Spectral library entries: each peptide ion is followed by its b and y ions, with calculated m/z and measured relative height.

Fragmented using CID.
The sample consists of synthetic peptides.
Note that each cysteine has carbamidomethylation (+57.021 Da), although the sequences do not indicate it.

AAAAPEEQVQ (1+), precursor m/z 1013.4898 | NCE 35
    503.246 [10] "y4"
    511.251 [10] "b6"
    640.294 [70] "b7"
    729.341 [740] "y6"
    768.352 [240] "b8"
    800.378 [230] "y7"
    867.421 [1000] "b9"
    871.416 [110] "y8"

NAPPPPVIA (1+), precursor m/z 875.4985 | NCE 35
    496.313 [20] "y5"
    593.366 [50] "y6"
    673.367 [30] "b7"
    690.419 [1000] "y7"
    786.451 [130] "b8"

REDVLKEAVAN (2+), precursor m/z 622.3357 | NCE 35
    204.098 [20] "y2"
    286.151 [20] "b2"
    303.166 [30] "y3"
    371.216 [40] "b6^2"
    374.203 [20] "y4"
    401.178 [190] "b3"
    435.738 [80] "b7^2"
    471.256 [140] "b8^2"
    500.246 [200] "b4"
    503.246 [40] "y5"
    520.790 [170] "b9^2"
    544.285 [10] "y10^2"
    556.309 [240] "b10^2"
    613.330 [1000] "b5"
    631.341 [70] "y6"
    741.425 [220] "b6"
    744.425 [30] "y7"
    843.493 [90] "y8"
    870.468 [90] "b7"
    941.505 [130] "b8"
    958.520 [20] "y9"
    1040.573 [90] "b9"
    1111.611 [20] "b10"

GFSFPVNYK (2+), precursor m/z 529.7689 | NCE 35
    205.097 [180] "b2"
    292.129 [170] "b3"
    310.176 [70] "y2"
    384.208 [20] "y6^2"
    424.219 [40] "y3"
    427.724 [160] "y7^2"
    439.198 [150] "b4"
    501.258 [30] "y8^2"
    523.287 [20] "y4"
    620.340 [1000] "y5"
    635.319 [20] "b6"
    749.362 [40] "b7"
    767.409 [310] "y6"
    854.441 [800] "y7"
    912.425 [20] "b8"

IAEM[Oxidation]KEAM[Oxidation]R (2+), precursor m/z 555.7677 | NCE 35
    175.119 [68] "y1"
    185.128 [91] "b2"
    261.621 [68] "y4^2"
    314.171 [68] "b3"
    322.154 [45] "y2"
    325.668 [23] "y5^2"
    393.191 [273] "y3"
    399.186 [318] "y6^2"
    461.206 [1000] "b4"
    463.707 [477] "y7^2"
    468.712 [68] "b8^2"
    499.226 [705] "y8^2"
    522.234 [591] "y4"
    589.301 [136] "b5"
    650.329 [273] "y5"
    718.344 [182] "b6"
    789.381 [45] "b7"
    797.364 [227] "y6"
    926.407 [114] "y7"
    936.417 [68] "b8"
    997.444 [45] "y8"

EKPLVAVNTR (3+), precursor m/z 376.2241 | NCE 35
    175.119 [50] "y1"
    195.608 [40] "y3^2"
    245.143 [260] "y4^2"
    276.167 [90] "y2"
    280.661 [500] "y5^2"
    284.179 [80] "b5^2"
    319.697 [100] "b6^2"
    330.195 [50] "y6^2"
    355.198 [100] "b3"
    390.210 [1000] "y3"
    426.253 [30] "b8^2"
    435.264 [40] "y8^2"
    468.282 [30] "b4"
    489.278 [500] "y4"
    560.315 [400] "y5"
    567.350 [150] "b5"
    638.387 [100] "b6"

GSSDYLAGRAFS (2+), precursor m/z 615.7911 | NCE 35
    253.118 [80] "y2"
    324.155 [40] "y3"
    347.120 [20] "b4"
    361.203 [10] "y7^2"
    442.735 [20] "y8^2"
    454.217 [40] "b9^2"
    480.257 [70] "y4"
    489.736 [140] "b10^2"
    500.248 [40] "y9^2"
    510.183 [210] "b5"
    537.278 [330] "y5"
    543.764 [40] "y10^2"
    563.270 [1000] "b11^2"
    587.280 [270] "y11^2"
    608.315 [140] "y6"
    623.267 [40] "b6"
    694.304 [160] "b7"
    721.399 [180] "y7"
    751.326 [40] "b8"
    884.462 [40] "y8"
    907.427 [180] "b9"
    978.464 [340] "b10"
    999.489 [10] "y9"
    1125.532 [20] "b11"

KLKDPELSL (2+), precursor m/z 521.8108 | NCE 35
    219.134 [370] "y2"
    242.186 [80] "b2"
    243.158 [20] "b4^2"
    332.218 [90] "y3"
    356.205 [40] "b6^2"
    370.281 [140] "b3"
    412.747 [400] "b7^2"
    456.263 [1000] "b8^2"
    461.261 [20] "y4"
    485.308 [460] "b4"
    558.313 [590] "y5"
    582.361 [20] "b5"
    673.340 [90] "y6"
    711.404 [240] "b6"
    801.435 [290] "y7"
    824.488 [630] "b7"
    911.520 [80] "b8"
    914.519 [450] "y8"

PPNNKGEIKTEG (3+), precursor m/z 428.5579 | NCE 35
    195.113 [50] "b2"
    205.082 [10] "y2"
    276.150 [10] "b5^2"
    304.661 [30] "b6^2"
    306.130 [50] "y3"
    309.156 [30] "b3"
    367.190 [40] "y7^2"
    369.182 [110] "b7^2"
    423.199 [370] "b4"
    434.225 [110] "y4"
    488.259 [50] "y9^2"
    489.772 [270] "b9^2"
    540.296 [50] "b10^2"
    545.280 [120] "y10^2"
    547.309 [240] "y5"
    551.294 [240] "b5"
    593.807 [1000] "y11^2"
    604.817 [80] "b11^2"
    608.315 [30] "b6"
    676.351 [40] "y6"
    733.373 [140] "y7"
    850.442 [20] "b8"

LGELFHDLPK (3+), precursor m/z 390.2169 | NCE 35
    171.113 [30] "b2"
    244.166 [10] "y2"
    305.171 [10] "y5^2"
    357.250 [20] "y3"
    378.706 [30] "y6^2"
    406.701 [10] "b7^2"
    435.248 [50] "y7^2"
    472.277 [10] "y4"
    499.769 [190] "y8^2"
    528.280 [1000] "y9^2"
    609.336 [10] "y5"
    812.394 [10] "b7"

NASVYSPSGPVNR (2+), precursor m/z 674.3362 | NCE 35
    273.119 [30] "b3"
    289.162 [20] "y2"
    315.172 [10] "y6^2"
    372.188 [80] "b4"
    485.283 [50] "y4"
    488.746 [40] "y9^2"
    535.251 [160] "b5"
    538.280 [10] "y10^2"
    542.305 [80] "y5"
    581.796 [230] "y11^2"
    617.315 [40] "y12^2"
    622.283 [240] "b6"
    629.337 [50] "y6"
    719.336 [10] "b7"
    726.389 [760] "y7"
    806.368 [40] "b8"
    813.421 [650] "y8"
    863.389 [20] "b9"
    976.485 [1000] "y9"
    1059.510 [30] "b11"
    1075.553 [170] "y10"
    1162.585 [110] "y11"
    1173.553 [30] "b12"

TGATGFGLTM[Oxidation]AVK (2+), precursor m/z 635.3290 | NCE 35
    230.114 [110] "b3"
    246.181 [40] "y2"
    317.218 [70] "y3"
    331.161 [130] "b4"
    339.696 [20] "y6^2"
    368.207 [30] "y7^2"
    388.183 [60] "b5"
    441.741 [30] "y8^2"
    464.254 [130] "y4"
    470.252 [50] "y9^2"
    520.776 [360] "y10^2"
    535.251 [240] "b6"
    556.294 [440] "y11^2"
    565.301 [430] "y5"
    584.805 [130] "y12^2"
    592.273 [90] "b7"
    678.385 [220] "y6"
    705.357 [90] "b8"
    735.407 [1000] "y7"
    806.404 [90] "b9"
    882.475 [430] "y8"
    939.497 [660] "y9"
    953.440 [40] "b10"
    1024.477 [60] "b11"
    1040.544 [310] "y10"
    1111.582 [30] "y11"
    1123.545 [330] "b12"

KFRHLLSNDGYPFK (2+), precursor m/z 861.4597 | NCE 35
    276.171 [20] "b2"
    294.181 [50] "y2"
    391.234 [540] "y3"
    432.272 [60] "b3"
    520.756 [20] "y9^2"
    554.297 [40] "y4"
    556.304 [30] "b9^2"
    569.331 [30] "b4"
    584.815 [20] "b10^2"
    611.319 [690] "y5"
    666.346 [200] "b11^2"
    682.415 [80] "b5"
    714.873 [130] "b12^2"
    723.878 [80] "y12^2"
    726.346 [50] "y6"
    788.407 [410] "b13^2"
    795.499 [180] "b6"
    797.412 [540] "y13^2"
    840.389 [100] "y7"
    882.531 [10] "b7"
    927.421 [150] "y8"
    996.574 [60] "b8"
    1040.505 [110] "y9"
    1111.601 [1000] "b9"
    1153.589 [50] "y10"
    1168.622 [60] "b10"
    1290.648 [100] "y11"
    1331.686 [690] "b11"
    1575.807 [20] "b13"

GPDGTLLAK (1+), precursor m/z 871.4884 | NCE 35
    270.108 [70] "b3"
    327.130 [40] "b4"
    331.234 [100] "y3"
    428.178 [70] "b5"
    444.318 [140] "y4"
    541.262 [150] "b6"
    545.366 [40] "y5"
    602.387 [1000] "y6"
    654.346 [230] "b7"
    717.414 [240] "y7"
    725.383 [340] "b8"
    814.467 [30] "y8"